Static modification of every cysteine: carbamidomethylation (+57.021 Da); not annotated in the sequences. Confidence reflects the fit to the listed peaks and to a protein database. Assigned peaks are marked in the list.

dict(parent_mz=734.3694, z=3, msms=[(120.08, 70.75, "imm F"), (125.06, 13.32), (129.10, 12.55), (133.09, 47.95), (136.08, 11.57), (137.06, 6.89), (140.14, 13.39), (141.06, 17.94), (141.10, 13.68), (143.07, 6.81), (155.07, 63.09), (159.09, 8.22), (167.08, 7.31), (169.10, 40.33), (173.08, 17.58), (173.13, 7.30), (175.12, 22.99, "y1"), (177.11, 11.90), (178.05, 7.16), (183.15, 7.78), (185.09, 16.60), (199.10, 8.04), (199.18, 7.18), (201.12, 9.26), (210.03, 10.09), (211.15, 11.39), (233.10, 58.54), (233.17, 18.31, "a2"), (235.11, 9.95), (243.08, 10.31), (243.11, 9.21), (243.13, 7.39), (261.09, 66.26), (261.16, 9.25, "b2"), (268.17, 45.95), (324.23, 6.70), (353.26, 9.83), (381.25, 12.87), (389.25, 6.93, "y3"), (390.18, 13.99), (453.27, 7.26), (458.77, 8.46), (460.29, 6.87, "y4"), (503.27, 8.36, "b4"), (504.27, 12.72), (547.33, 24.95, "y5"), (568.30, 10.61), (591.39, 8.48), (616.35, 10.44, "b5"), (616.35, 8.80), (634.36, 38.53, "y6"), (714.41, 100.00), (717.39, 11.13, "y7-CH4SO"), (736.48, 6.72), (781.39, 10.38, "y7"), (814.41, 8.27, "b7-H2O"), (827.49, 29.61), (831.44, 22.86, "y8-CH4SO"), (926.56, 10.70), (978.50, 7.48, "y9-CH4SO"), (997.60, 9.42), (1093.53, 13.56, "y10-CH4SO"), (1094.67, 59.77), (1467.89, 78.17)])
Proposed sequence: IFNQLESIVDFNM(ox)SSALTR 99%
Precursor error: +1.3 ppm
Intensity explained: 23%
Bond coverage: 9 of 18
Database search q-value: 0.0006
Protein: Zinc finger FYVE domain-containing protein 16 (ZFYVE16, Q7Z3T8)
Position in protein: 232-250
Measured neutral mass: 2200.086 Da
Residues the ladder does not order: I1-F2, N3-Q4, E6-N12, L17-T18

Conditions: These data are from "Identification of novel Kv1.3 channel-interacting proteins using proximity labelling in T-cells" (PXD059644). Sample: Homo sapiens. Sample details: strain: Jurkat clone E6-1; material: cells; medium: RPMI-1640 with 10% FBS. enzyme=trypsin. Acquisition instrument: Q Exactive. These are deconvoluted peaks, so an ion of higher charge, the precursor included, can appear at its 1+ m/z.